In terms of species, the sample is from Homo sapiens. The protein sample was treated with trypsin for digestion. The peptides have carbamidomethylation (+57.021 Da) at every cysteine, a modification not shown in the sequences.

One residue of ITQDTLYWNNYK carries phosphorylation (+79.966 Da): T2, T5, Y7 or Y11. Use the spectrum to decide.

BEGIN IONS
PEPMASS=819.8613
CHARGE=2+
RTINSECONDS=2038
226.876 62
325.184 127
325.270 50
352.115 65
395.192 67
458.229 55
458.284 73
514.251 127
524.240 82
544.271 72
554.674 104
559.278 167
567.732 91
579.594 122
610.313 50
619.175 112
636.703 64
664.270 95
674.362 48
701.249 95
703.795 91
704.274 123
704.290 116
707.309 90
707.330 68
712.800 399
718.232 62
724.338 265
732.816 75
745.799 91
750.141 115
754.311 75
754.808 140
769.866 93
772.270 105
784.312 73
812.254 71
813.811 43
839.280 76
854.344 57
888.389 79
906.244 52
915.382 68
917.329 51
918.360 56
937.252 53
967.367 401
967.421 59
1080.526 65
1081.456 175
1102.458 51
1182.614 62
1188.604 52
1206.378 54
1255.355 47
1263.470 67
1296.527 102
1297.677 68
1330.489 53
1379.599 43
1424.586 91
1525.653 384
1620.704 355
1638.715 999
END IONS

The ions b5 at 559.278 and y6 at 967.367 fit Y7 and not T5. The evidence from y5 at 724.338 and b7 at 915.382 fits Y7 and not Y11. The observation of b5 at 559.278, y10++ at 712.800 and y6 at 967.367 is consistent with Y7 and inconsistent with T2. ITQDTLY[+79.9663]WNNYK, modified at Y7.

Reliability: high, 99%
Assignments: b3-H2O = 325.184, b4 = 458.229, b5 = 559.278, y10-H2O++ = 703.795, y10-NH3++ = 704.290, y5-NH3 = 707.309, y10++ = 712.800, y5 = 724.338, y11-H2O++ = 754.311, y11-NH3++ = 754.808, b7 = 915.382, y6 = 967.367, y9 = 1296.527, y10 = 1424.586, y11 = 1525.653, parent = 1638.715